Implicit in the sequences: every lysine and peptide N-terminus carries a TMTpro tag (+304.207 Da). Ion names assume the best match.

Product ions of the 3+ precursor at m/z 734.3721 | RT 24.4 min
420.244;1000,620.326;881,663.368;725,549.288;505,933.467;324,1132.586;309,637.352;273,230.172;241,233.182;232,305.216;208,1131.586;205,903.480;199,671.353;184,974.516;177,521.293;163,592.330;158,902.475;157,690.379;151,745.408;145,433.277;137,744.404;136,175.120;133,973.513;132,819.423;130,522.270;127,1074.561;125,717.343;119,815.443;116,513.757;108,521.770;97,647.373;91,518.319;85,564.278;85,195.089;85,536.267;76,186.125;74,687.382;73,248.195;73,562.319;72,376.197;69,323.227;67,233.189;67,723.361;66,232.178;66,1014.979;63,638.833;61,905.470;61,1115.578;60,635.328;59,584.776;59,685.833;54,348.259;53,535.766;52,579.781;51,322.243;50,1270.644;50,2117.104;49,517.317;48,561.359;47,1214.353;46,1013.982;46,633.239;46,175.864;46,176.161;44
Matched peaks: {"y1": 175.120, "y3": 376.197, "y6": 687.382, "y7": 744.404, "y8": 815.443, "y9": 902.475, "y10": 973.513, "y11": 1074.561, "y12": 1131.586, "b1": 433.277, "b2": 562.319, "b3": 690.379, "b4": 819.423, "b5": 933.467, "b6^2": 535.766, "b7^2": 564.278, "a5": 905.470, "intact tag": 305.216}
Top hit: QEQENHGTASAGPTLSNR (0.99)
Modifications: only the fixed ones | Calculated mass: 2200.0793 Da | Precursor error: +6.9 ppm | Intensity explained: 24% | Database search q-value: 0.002 | From protein: Protein phosphatase Slingshot homolog 2 (Ssh2, Q5SW75) | Protein positions: 879-896

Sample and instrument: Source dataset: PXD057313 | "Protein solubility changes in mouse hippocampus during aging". The analysed material came from Mus musculus. The sample: run type: fraction series; material: hippocampus; fraction: 14. Enzyme used for proteolysis: trypsin. Fragment spectra were generated by HCD and measured on Orbitrap Exploris 480.